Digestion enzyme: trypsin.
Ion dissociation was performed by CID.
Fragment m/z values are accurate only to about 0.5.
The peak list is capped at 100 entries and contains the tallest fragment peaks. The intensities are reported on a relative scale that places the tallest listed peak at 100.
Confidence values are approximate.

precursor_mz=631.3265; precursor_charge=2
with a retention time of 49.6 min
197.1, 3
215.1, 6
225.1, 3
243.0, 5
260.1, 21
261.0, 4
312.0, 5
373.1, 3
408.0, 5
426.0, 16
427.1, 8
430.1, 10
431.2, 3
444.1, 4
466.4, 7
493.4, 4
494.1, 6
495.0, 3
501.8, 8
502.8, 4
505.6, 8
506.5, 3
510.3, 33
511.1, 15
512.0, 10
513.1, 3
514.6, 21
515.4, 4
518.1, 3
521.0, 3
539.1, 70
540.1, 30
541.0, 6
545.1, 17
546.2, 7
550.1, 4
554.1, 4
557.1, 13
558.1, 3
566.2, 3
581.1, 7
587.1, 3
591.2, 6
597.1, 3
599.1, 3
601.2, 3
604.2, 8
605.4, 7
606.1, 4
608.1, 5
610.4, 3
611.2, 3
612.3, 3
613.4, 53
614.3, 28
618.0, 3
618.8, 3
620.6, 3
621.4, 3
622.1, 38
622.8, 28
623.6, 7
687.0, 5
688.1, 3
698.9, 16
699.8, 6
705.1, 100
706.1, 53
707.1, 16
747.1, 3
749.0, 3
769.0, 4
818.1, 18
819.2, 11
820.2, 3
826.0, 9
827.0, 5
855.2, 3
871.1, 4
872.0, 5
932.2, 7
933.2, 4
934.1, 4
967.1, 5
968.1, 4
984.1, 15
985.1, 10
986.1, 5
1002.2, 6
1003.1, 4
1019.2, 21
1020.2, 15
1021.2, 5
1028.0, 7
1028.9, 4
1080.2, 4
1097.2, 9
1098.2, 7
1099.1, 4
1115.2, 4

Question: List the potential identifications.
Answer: ELSNIC[+57.0215]DGILK (very high, 99%)

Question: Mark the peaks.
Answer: a2+ (215.1); b2-H2O+ (225.1); y2+ (260.1); b3-H2O+ (312.0); y3+ (373.1); b4-H2O+ (426.0); y4+ (430.1); y4+ iso1 (431.2); b4+ (444.1); y9++ (510.3); b5-H2O+ (539.1); y5+ (545.1); y5+ iso1 (546.2); b5+ (557.1); b5+ iso1 (558.1); p-H2O++ (622.1); y6+ (705.1); y6+ iso1 (706.1); y7+ (818.1); y7+ iso1 (819.2); y8+ (932.2); y8+ iso1 (933.2); y9+ (1019.2); y9+ iso1 (1020.2); b10-H2O+ (1097.2)

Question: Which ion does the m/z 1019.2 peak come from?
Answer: Assignment for m/z 1019.2: y9+, i.e. the last 9 residues (SNICDGILK), charge 1+.

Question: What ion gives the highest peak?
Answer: mz=705.1; ion=y6+; description=the last 6 residues (CDGILK), charge 1+

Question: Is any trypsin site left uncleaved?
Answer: Count: 0.